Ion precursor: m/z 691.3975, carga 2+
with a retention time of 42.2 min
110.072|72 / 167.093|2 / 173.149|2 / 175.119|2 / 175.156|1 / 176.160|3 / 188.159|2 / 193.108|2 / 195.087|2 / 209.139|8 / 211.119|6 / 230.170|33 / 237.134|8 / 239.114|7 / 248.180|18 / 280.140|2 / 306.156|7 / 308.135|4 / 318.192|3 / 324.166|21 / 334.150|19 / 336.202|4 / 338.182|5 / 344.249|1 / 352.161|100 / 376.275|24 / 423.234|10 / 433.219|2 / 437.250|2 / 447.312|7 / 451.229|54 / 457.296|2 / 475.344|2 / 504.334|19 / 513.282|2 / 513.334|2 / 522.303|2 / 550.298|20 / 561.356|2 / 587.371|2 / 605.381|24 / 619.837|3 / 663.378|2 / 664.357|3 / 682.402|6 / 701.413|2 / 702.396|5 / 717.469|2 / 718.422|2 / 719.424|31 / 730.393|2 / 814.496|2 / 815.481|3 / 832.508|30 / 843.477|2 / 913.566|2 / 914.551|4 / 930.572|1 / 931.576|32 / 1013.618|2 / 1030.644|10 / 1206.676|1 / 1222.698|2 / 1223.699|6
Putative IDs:
  [+42.0106]-ATHVVLNTGAK[+229.1629]	99%
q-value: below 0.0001
Organism: Equus caballus
Measured neutral mass: 1380.780 Da
Interpreted peaks:
376.28	y1
447.31	y2
504.33	y3
605.38	y4
719.42	y5
832.51	y6
931.58	y7
1030.64	y8
352.16	b3
451.23	b4
550.30	b5
663.38	b6
587.37	y4-H2O
701.41	y5-H2O
702.40	y5-NH3
814.50	y6-H2O
815.48	y6-NH3
913.57	y7-H2O
914.55	y7-NH3
1013.62	y8-NH3
334.15	b3-H2O
433.22	b4-H2O
324.17	a3
423.23	a4
522.30	a5
682.40	prec-H2O(2+)
209.14	int(HV-CO)
211.12	int(TH-CO)
237.13	int(HV)
239.11	int(TH)
336.20	int(HVV)
338.18	int(THV)
437.25	int(THVV)
110.07	imm. H
230.17	whole tag

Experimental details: Taxonomy: Equus caballus. Conditions of this sample: strain: Warmblood; material: gluteus medius muscle; mixed groups: myofibrillar myopathy and control horses in one TMT10 set; extract: RIPA buffer protein extract, tryptic peptides. Proteolysis: trypsin. The instrument in this experiment was Q Exactive HF.